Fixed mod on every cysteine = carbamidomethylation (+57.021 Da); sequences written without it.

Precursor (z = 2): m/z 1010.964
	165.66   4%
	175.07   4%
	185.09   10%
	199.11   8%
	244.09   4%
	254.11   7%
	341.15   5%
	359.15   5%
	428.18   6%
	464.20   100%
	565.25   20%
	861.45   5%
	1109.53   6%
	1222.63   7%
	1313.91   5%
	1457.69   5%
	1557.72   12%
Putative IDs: {"IKFSQQETM(+15.99)LSM(+15.99)TPSSSS": "90%"}
Theoretical neutral mass: 2019.9129 Da | Cleavages seen: 5 of 17 | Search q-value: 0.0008 | Observed mass: 2019.913 Da | Order not shown by the fragments: I1-E7, T8-M9, S11-M12, P14-S18
Identified fragments:
464.20  y5
565.25  y6
861.45  b7
1109.53  b9
1222.63  b10
1557.72  b13
175.07  y2-H2O
185.09  int(PS)
199.11  int(TP)

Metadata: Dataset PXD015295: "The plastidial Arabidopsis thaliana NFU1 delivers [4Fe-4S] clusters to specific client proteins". Sample species: Arabidopsis thaliana. Experimental condition: material: seedlings; time: 14 days; extract: anti-GFP co-immunoprecipitate. Protease: trypsin. Acquisition instrument: Q Exactive. Fragments with a clear isotope pattern were recalculated as singly charged ions.